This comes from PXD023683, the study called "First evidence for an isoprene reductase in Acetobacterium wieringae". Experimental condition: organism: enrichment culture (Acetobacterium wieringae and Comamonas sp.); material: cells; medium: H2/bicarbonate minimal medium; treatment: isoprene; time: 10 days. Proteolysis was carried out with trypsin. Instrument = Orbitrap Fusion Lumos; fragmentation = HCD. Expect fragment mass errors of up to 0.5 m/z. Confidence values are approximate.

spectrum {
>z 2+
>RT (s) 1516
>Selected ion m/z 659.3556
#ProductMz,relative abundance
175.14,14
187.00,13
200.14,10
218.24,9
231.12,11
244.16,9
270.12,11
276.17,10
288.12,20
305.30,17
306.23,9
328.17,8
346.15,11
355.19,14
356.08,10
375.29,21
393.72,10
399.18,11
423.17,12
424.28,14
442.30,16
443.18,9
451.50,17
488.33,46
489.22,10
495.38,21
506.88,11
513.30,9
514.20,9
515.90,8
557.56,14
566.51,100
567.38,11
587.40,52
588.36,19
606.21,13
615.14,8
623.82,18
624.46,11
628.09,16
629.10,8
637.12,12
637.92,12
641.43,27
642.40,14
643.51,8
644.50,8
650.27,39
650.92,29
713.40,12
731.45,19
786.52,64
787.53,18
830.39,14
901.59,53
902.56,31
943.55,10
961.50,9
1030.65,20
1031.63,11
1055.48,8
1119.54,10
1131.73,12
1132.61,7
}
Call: ADTEDKAVIVTR, probability 0.99
Modifications: none
Formula: C55H96N16O21
Mass error: +2.3 ppm
Matched intensity: 65%
Cleavages seen: 10 of 11
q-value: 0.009
Residues whose order the peaks leave open: K6-A7
Ions assigned: 175.14: y1, 187.00: b2, 270.12: b3-H2O, 276.17: y2, 288.12: b3, 375.29: y3, 399.18: b4-H2O, 451.50: y8++, 488.33: y4, 489.22: y4 iso1, 514.20: b5-H2O, 515.90: y9++, 566.51: y10++, 587.40: y5, 588.36: y5 iso1, 623.82: y11++, 641.43: y6-NH3, 642.40: y6-NH3 iso1, 650.27: precursor-H2O++, 713.40: b7-H2O, 731.45: b7, 786.52: y7, 787.53: y7 iso1, 830.39: b8, 901.59: y8, 902.56: y8 iso1, 943.55: b9, 1030.65: y9, 1031.63: y9 iso1, 1131.73: y10, 1132.61: y10 iso1